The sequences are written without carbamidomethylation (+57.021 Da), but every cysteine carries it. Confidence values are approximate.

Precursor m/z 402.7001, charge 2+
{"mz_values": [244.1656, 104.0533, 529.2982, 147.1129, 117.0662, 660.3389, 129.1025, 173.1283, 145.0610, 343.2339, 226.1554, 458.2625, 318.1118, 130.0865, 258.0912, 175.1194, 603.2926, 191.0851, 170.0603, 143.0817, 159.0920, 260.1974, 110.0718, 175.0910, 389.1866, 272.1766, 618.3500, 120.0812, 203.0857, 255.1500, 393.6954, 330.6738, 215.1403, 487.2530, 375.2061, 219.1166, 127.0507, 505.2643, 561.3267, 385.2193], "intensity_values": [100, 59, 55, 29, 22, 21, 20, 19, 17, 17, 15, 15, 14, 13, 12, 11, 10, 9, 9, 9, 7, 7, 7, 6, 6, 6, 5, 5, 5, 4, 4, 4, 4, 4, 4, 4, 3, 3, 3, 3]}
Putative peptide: GSMADVPK 99%
PTMs: none; Molecular formula: C33H57N9O12S; Theoretical neutral mass: 803.3847 Da; Explained intensity: 76%; Backbone bonds with an ion: 6 of 7; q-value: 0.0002; Neutral mass: 803.386 Da
Identified fragments:
imm. M: 104.0533
a2: 117.0662
b2-H2O: 127.0507
y1-H2O: 129.1025
y1-NH3: 130.0865
b2: 145.0610
y1: 147.1129
int. MA-CO: 175.0910
int. MA: 203.0857
y2-H2O: 226.1554
y2: 244.1656
b3-H2O: 258.0912
int. MAD: 318.1118
y6++: 330.6738
y3: 343.2339
precursor-H2O++: 393.6954
y4: 458.2625
y5: 529.2982
y6: 660.3389

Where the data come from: The proteins were cleaved with trypsin. Fragmentation was carried out by HCD.